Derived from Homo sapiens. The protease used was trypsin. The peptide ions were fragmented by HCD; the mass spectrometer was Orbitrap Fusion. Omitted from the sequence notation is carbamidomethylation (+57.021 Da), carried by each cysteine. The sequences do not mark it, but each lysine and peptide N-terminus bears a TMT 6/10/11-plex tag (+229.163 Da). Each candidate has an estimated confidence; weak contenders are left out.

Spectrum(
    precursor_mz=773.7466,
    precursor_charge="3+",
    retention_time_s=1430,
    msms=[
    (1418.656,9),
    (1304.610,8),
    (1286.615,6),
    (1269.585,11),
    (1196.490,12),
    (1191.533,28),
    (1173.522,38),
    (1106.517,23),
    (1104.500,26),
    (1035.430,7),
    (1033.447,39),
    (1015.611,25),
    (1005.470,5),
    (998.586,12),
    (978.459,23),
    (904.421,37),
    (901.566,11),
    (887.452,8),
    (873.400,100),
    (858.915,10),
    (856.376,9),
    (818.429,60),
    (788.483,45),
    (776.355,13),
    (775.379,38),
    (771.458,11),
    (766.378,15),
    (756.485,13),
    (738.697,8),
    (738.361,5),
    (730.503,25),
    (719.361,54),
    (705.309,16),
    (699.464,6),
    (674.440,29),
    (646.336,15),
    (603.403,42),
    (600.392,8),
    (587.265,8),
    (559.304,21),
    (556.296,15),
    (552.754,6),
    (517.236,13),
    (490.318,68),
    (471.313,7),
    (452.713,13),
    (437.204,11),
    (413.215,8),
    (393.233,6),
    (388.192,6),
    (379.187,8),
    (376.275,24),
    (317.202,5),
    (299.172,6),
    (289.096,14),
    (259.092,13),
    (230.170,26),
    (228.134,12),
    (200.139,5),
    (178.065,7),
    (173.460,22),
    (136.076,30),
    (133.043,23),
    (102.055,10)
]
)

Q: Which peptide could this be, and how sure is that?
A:
1. SGGQSEEEASINLNAINK: 0.99

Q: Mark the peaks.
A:
y1 +K 376.28
y2 +N 490.32
y3 +I 603.40
y4 +A 674.44
y5 +N 788.48
y6 +L 901.57
y7 +N 1015.61
b1 +S 317.20
b4 +GGQ 559.30
b5 +S 646.34
b6 +E 775.38
b7 +E 904.42
b9 +EA 1104.50
b10 +S 1191.53
b11 +I 1304.61
b12 +N 1418.66
y5-NH3 771.46
y7-NH3 998.59
b10-H2O 1173.52
b11-H2O 1286.62
int IN-CO 200.14
int IN 228.13
int EE 259.09
int LNA 299.17
int NLNA 413.22
imm. E 102.06
cleaved tag 230.17